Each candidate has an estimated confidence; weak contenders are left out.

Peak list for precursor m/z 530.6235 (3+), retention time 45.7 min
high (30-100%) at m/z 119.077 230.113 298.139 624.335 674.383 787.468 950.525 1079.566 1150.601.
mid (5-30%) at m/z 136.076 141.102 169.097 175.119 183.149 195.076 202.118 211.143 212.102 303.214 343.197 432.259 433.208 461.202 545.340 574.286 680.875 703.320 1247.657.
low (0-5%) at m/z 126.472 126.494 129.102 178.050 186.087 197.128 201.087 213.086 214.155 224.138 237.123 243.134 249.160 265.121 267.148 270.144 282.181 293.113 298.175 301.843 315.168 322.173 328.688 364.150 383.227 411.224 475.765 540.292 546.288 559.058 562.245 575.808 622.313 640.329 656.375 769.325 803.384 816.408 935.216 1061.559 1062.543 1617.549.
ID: TQLPAEYIELEKR (confident)
Elemental formula: C71H116N18O23 | Theoretical neutral mass: 1588.8461 Da | Share of listed intensity explained: 84% | Backbone bonds with an ion: 11 of 12 | Species: Sordaria macrospora | Observed mass: 1588.849 Da | Stretches of unproven order: T1-Q2
Ions assigned: 136.076 = Y immonium; 141.102 = internal-PA-CO; 169.097 = internal-PA; 175.119 = y1; 183.149 = internal-LP-CO; 201.087 = internal-AE; 202.118 = a2; 211.143 = internal-LP; 212.102 = b2-H2O; 213.086 = b2-NH3; 230.113 = b2; 243.134 = internal-IE; 282.181 = internal-LPA; 293.113 = internal-EY; 298.139 = internal-PAE; 303.214 = y2; 328.688 = y5-H2O++; 343.197 = b3; 364.150 = internal-AEY; 411.224 = internal-LPAE; 432.259 = y3; 461.202 = internal-PAEY; 475.765 = y7++; 540.292 = y8++; 545.340 = y4; 574.286 = internal-PAEYI; 575.808 = y9++; 622.313 = b6-H2O; 624.335 = y10++; 640.329 = b6; 656.375 = y5-H2O; 674.383 = y5; 680.875 = y11++; 787.468 = y6; 803.384 = b7; 950.525 = y7; 1061.559 = y8-H2O; 1062.543 = y8-NH3; 1079.566 = y8; 1150.601 = y9; 1247.657 = y10

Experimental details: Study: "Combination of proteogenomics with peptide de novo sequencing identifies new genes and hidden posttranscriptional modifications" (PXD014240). Species of origin: Sordaria macrospora. Sample conditions: strain: R19027 (wild type); genotype: wild type; genome: PRJNA391581; material: mycelium; time: 7 days; medium: BMM liquid medium; method: trypsin digestion, pH 8. Protease: trypsin.